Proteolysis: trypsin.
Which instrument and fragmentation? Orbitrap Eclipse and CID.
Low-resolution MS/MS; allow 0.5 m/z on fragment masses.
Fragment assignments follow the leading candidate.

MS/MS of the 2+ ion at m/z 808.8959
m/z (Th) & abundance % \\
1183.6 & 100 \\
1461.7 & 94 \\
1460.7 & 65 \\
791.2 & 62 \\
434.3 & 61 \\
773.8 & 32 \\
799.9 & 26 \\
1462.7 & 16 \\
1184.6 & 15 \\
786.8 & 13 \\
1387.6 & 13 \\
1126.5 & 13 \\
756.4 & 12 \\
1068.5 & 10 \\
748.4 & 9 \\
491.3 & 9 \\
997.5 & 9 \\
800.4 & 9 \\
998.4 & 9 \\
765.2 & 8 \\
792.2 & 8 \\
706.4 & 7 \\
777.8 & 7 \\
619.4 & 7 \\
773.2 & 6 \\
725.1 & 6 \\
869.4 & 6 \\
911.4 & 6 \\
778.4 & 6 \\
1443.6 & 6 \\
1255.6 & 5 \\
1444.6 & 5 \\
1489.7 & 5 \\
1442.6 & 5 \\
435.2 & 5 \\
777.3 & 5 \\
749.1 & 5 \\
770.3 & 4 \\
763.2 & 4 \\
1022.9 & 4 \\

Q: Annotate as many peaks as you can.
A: 434.3 y4, 748.4 y8, 911.4 y9, 998.4 y10, 1126.5 y11, 1255.6 y12, 491.3 b2, 619.4 b3, 706.4 b4, 869.4 b5, 997.5 b7, 1068.5 b8, 1183.6 b9, 1442.6 b12, 799.9 parent-H2O^2, 435.2 y4 M+1, 1184.6 b9 M+1

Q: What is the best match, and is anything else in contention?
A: [TMTpro]-GEQSYGAADTGTR
Match confidence: almost certain

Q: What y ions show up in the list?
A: y4, y8, y9, y10, y11 and y12.

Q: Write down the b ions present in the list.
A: b2, b3, b4, b5, b7, b8, b9 and b12.